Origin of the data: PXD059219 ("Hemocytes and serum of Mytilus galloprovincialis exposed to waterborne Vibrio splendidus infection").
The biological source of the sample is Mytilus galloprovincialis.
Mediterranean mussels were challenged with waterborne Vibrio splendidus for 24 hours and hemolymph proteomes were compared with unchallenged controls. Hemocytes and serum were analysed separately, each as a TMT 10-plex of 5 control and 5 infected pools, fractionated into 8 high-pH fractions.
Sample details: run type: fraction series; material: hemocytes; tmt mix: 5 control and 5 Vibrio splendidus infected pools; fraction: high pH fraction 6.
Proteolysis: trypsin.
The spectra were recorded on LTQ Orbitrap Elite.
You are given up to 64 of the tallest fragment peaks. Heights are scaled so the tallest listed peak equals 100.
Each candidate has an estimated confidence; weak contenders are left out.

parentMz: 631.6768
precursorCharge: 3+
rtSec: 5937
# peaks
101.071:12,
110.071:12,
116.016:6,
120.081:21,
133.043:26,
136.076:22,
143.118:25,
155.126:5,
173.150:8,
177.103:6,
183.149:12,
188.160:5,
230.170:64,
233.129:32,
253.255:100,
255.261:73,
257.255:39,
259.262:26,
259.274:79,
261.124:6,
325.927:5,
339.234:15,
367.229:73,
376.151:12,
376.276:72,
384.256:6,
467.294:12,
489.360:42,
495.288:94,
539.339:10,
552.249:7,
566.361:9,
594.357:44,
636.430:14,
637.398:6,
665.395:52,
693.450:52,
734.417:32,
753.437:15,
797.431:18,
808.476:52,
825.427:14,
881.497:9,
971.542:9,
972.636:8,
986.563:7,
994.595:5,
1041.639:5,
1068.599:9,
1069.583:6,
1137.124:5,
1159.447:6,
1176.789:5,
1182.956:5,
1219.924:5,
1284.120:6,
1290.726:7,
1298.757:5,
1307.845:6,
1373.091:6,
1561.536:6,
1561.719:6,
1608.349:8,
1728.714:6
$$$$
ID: (tmt)-HQVAC(cam)PYN(deam)GFLK(tmt) 0.99
Modifications: a TMT 6/10/11-plex tag on the N-terminus, carbamidomethylation on C5, deamidation on N8 and a TMT 6/10/11-plex tag on K12
Monoisotopic mass: 1892.0020 Da
Error: +3.4 ppm
Intensity explained: 58%
Bond coverage: 11 of 11
Observed mass: 1892.009 Da
Order taken from the database: none
Assignments: 376.276 [y1] | 489.360 [y2] | 636.430 [y3] | 693.450 [y4] | 808.476 [y5] | 971.542 [y6] | 1068.599 [y7] | 367.229 [b1] | 495.288 [b2] | 594.357 [b3] | 665.395 [b4] | 825.427 [b5] | 339.234 [a1] | 467.294 [a2] | 566.361 [a3] | 637.398 [a4] | 797.431 [a5] | 233.129 [internal-PY-CO] | 261.124 [internal-PY] | 376.151 [internal-PYN(deam)] | 101.071 [imm Q] | 110.071 [imm H] | 120.081 [imm F] | 133.043 [imm C(cam)] | 136.076 [imm Y] | 230.170 [cleaved tag]